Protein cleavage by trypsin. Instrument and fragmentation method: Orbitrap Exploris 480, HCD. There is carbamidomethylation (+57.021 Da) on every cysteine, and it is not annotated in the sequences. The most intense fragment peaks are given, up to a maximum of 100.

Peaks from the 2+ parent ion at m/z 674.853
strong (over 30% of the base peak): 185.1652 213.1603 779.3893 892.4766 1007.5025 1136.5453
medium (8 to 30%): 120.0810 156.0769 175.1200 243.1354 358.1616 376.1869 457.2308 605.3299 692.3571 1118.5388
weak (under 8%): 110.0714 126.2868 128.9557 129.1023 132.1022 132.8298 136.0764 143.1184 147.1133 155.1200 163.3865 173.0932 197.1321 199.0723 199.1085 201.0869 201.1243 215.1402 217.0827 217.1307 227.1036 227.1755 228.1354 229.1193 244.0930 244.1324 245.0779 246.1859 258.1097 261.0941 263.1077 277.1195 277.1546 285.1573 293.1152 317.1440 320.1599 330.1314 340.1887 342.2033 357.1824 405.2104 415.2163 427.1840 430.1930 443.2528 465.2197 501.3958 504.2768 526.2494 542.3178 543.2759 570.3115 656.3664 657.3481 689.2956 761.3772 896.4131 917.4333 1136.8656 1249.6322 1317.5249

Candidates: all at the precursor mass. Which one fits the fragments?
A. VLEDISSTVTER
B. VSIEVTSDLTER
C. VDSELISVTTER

The answer is A.

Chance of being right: 0.99
Labelled peaks:
175.1200	y1
405.2104	y3
504.2768	y4
605.3299	y5
692.3571	y6
779.3893	y7
892.4766	y8
1007.5025	y9
1136.5453	y10
1249.6322	y11
213.1603	b2
342.2033	b3
457.2308	b4
570.3115	b5
657.3481	b6
761.3772	y7-H2O
1118.5388	y10-H2O
185.1652	a2
542.3178	a5
201.1243	int(IS)
215.1402	int(LE-CO)
217.0827	int(ED-CO)
229.1193	int(DI)
243.1354	int(LE)
245.0779	int(ED)
358.1616	int(LED)